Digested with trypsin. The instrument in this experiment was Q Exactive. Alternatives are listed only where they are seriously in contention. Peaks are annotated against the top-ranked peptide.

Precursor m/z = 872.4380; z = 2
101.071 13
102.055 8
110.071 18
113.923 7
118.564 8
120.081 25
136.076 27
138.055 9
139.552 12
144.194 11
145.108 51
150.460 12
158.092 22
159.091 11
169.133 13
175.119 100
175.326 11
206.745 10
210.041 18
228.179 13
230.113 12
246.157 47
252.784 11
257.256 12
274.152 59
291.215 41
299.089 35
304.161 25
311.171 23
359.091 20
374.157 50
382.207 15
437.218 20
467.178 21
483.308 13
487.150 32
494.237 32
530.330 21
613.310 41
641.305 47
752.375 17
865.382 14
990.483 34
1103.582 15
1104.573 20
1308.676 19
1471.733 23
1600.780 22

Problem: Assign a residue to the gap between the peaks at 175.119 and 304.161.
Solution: That is a gap of 129.042, so it matches glutamate (E) (residue mass 129.043).

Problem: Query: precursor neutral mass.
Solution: 1742.861 Da, i.e. (m/z − 1.00728) × 2.

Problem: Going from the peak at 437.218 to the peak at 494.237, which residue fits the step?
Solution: The interval measures 57.019 and matches glycine (G), residue mass 57.021.

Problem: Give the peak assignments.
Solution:
175.119 y1 +R
304.161 y2 +E
990.483 y8
274.152 b1 +[+144.1021]-E
437.218 b2 +Y
494.237 b3 +G
641.305 b4 +F
158.092 y1-NH3
246.157 a1
613.310 a4
101.071 imm. Q
102.055 imm. E
120.081 imm. F
136.076 imm. Y
145.108 tag ion

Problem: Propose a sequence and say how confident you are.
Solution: [+144.1021]-EYGFISQTLQEER [99%]

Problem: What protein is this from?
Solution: Transmembrane and coiled-coil domain protein 3 (Tmcc3, Q8R310), residues 318 to 330.

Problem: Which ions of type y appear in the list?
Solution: y1, y2 and y8.

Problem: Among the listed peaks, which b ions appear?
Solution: b1, b2, b3 and b4.